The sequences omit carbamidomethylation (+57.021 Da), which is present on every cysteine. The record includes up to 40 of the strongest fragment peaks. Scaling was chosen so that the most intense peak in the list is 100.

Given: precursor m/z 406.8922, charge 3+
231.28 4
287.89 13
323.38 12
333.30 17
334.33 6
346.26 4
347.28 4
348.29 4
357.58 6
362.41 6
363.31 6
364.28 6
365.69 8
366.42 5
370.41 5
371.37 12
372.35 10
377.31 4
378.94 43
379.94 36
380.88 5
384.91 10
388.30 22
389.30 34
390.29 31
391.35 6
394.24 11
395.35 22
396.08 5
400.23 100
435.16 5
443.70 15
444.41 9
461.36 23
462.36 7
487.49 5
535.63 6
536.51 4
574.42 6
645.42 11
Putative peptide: KMSLGQLQSAR (prob. 98%)
Calculated monoisotopic mass: 1217.6550 Da
Precursor mass error: -0.2 ppm
Share of listed intensity explained: 20%
Identified fragments:
231.28 4 unassigned
287.89 13 y5²⁺
323.38 12 b6²⁺
333.30 17 y3
334.33 6 unassigned
346.26 4 unassigned
347.28 4 unassigned
348.29 4 unassigned
357.58 6 unassigned
362.41 6 unassigned
363.31 6 unassigned
364.28 6 unassigned
365.69 8 unassigned
366.42 5 unassigned
370.41 5 unassigned
371.37 12 unassigned
372.35 10 unassigned
377.31 4 unassigned
378.94 43 unassigned
379.94 36 unassigned
380.88 5 unassigned
384.91 10 unassigned
388.30 22 unassigned
389.30 34 unassigned
390.29 31 unassigned
391.35 6 unassigned
394.24 11 unassigned
395.35 22 unassigned
396.08 5 unassigned
400.23 100 unassigned
435.16 5 unassigned
443.70 15 b8²⁺
444.41 9 unassigned
461.36 23 y4
462.36 7 y4 M+1
487.49 5 b9²⁺
535.63 6 unassigned
536.51 4 unassigned
574.42 6 y5
645.42 11 b6

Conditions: Origin (species): Homo sapiens. Peptides were generated by digestion with trypsin. MS2 fragmentation method: CID. Fragment masses are of low resolution, good to about 0.5 m/z.